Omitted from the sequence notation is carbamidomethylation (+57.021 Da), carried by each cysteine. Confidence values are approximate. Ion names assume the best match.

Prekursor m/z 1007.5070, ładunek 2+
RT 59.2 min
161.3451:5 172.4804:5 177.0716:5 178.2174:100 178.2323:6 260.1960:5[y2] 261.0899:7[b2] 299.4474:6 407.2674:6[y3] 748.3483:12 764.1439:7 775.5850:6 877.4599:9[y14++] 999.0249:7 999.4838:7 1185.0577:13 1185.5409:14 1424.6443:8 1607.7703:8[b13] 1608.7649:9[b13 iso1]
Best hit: MEAK[GG]NSYVRDDAIFIK (prob. 0.60)
Precursor neutral mass: 2012.999 Da

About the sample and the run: Derived from Homo sapiens. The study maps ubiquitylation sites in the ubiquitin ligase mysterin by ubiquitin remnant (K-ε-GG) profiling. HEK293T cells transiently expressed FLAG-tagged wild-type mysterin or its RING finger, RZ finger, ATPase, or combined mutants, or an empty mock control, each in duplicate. enzyme=trypsin. Tandem mass spectra were obtained on Orbitrap Fusion Lumos by means of HCD fragmentation.